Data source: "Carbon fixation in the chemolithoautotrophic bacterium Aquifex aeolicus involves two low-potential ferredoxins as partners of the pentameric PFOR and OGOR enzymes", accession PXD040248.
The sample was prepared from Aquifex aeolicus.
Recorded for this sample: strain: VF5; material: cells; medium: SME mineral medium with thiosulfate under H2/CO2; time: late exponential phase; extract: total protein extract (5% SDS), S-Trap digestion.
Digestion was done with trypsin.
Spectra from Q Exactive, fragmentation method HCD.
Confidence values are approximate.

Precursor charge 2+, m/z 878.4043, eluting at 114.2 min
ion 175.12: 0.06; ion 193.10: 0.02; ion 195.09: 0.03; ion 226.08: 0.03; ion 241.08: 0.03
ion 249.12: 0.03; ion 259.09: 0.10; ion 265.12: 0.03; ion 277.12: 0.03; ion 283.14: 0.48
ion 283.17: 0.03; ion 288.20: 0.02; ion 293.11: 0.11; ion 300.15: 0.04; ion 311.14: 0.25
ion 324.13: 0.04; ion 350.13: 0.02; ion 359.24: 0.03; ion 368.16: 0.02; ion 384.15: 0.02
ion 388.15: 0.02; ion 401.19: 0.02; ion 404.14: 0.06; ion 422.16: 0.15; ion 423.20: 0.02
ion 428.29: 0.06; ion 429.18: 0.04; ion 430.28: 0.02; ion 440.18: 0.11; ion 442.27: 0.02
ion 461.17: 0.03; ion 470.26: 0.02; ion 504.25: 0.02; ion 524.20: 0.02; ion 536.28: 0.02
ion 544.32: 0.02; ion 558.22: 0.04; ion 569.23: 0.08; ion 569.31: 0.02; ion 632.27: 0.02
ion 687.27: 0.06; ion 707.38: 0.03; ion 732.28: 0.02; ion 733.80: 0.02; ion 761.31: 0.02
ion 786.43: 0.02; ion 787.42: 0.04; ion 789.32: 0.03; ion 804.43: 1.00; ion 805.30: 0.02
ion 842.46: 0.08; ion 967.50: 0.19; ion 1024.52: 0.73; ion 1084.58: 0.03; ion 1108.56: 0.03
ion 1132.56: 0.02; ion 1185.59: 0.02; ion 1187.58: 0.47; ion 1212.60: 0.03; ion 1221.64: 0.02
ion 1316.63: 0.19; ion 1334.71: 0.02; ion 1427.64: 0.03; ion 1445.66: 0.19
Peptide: FYEEYGYPYNAAIR
Match probability: 0.99
Mods: none | Formula: C84H110N18O24 | Monoisotopic mass: 1754.7940 Da | Matched intensity: 82% | From protein: Putative outer membrane protein assembly factor BamD (bamD, O67310) | Residues: 177-190 | Measured neutral mass: 1754.794 Da | Stretches of unproven order: F1-Y2
Identified fragments:
- 175.12: y1
- 288.20: y2
- 359.24: y3
- 430.28: y4
- 544.32: y5
- 707.38: y6
- 804.43: y7
- 967.50: y8
- 1024.52: y9
- 1187.58: y10
- 1316.63: y11
- 1445.66: y12
- 311.14: b2
- 440.18: b3
- 569.23: b4
- 732.28: b5
- 789.32: b6
- 787.42: y7-NH3
- 504.25: y9-NH3 2+
- 1427.64: y12-H2O
- 283.14: a2
- 761.31: a6
- 241.08: int EE-H2O
- 259.09: int EE
- 265.12: int YE-CO
- 293.11: int YE
- 350.13: int EYG
- 384.15: int YGY
- 404.14: int YEE-H2O
- 422.16: int YEE
Another precursor seems to contribute: GHEVLLYDINEEVVK [z=2] - b2 195.09, b3 324.13, b4 423.20, b5 536.28, y9 1108.56, y10 1221.64, y11 1334.71